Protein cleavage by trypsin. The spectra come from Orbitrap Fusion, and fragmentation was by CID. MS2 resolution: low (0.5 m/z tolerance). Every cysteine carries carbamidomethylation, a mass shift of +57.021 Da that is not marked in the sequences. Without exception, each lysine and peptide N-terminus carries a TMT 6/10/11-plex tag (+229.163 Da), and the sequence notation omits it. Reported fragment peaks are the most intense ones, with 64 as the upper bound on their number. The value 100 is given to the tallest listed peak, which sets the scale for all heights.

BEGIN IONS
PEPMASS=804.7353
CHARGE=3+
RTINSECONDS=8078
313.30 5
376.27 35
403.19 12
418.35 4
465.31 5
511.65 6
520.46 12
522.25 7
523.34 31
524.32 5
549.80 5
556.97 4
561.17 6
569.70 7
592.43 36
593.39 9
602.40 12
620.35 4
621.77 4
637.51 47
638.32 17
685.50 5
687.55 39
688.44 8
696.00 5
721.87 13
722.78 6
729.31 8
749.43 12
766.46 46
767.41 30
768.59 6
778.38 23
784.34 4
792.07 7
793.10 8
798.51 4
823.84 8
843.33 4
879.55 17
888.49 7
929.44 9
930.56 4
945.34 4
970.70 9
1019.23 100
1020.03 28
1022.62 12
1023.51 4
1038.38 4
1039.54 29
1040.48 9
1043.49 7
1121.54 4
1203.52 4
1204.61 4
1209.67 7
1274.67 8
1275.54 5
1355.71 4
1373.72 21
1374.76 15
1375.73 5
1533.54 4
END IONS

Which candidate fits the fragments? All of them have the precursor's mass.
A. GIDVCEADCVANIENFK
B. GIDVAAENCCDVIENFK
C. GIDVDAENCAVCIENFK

GIDVDAENCAVCIENFK, labeled C. A count of matched b and y ions gives 6 for A, 7 for B and 17 for C.

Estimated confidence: 0.99
Fragment ions:
376.27: y1
520.46: y6(2+)
522.25: b8(2+)
523.34: y2
524.32: y2 13C
602.40: b9(2+)
620.35: y3-NH3
637.51: y3
638.32: y3 13C
685.50: y9(2+)
687.55: b11(2+)
729.31: b5
749.43: y4-NH3
766.46: y4
823.84: b13(2+)
879.55: y5
888.49: b14(2+)
929.44: b7
930.56: b7 13C
945.34: b15(2+)
1019.23: b16(2+)
1022.62: y6-NH3
1023.51: y6-NH3 13C
1039.54: y6
1040.48: y6 13C
1043.49: b8
1121.54: y7-NH3
1203.52: b9
1204.61: b9 13C
1209.67: y8
1274.67: b10
1275.54: b10 13C
1355.71: b11-H2O
1373.72: b11
1374.76: b11 13C